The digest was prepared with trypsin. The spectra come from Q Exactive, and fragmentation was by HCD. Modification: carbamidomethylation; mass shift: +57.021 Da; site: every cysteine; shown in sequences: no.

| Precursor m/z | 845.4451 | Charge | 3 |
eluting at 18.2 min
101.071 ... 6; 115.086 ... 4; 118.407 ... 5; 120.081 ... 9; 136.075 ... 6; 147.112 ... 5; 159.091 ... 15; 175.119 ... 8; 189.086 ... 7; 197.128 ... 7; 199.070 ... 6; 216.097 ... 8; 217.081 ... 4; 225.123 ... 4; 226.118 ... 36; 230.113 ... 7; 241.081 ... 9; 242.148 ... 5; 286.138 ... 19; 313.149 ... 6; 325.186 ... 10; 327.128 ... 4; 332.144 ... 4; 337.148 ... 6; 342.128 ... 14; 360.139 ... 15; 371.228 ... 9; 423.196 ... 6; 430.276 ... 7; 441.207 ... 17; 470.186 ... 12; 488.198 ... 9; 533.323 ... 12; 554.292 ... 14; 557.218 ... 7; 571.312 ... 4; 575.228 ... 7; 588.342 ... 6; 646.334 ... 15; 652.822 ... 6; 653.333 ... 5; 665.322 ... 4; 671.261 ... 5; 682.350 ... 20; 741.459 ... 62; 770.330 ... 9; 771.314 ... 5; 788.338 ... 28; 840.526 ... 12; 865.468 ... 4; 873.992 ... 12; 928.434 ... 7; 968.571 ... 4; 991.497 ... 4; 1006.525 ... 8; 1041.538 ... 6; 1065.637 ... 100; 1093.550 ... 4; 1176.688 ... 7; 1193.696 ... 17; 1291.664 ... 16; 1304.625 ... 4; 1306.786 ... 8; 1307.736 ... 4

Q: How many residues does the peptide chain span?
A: Its length is 23 residues.

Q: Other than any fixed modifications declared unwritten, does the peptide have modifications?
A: Yes: acetylation on the N-terminus.

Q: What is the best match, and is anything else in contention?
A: (ac)-TDTQSNVPQSQIQPQVPTIGVVR (near certain)

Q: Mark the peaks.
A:
ion	m/z
y1 +R	175.12
y4 +GVV	430.28
y7 +PTI	741.46
y7^2	371.23
y8 +V	840.53
y10 +PQ	1065.64
y10^2	533.32
y11 +Q	1193.70
y12 +I	1306.79
y16^2	873.99
b3 +(ac)-TDT	360.14
b4 +Q	488.20
b5 +S	575.23
b7 +NV	788.34
y11-H2O^2	588.34
b2-H2O	241.08
b3-H2O	342.13
b4-H2O	470.19
b5-H2O	557.22
b6-H2O	671.26
b7-H2O	770.33
b7-NH3	771.31
a3	332.14
DT-CO internal	189.09
VP internal	197.13
DT-H2O internal	199.07
QS internal	216.10
DT internal	217.08
PQ internal	226.12
TQ internal	230.11
QI internal	242.15
PQS internal	313.15
VPQ internal	325.19
PQSQ internal	441.21
PQSQI internal	554.29
PQSQIQ internal	682.35
immonium Q	101.07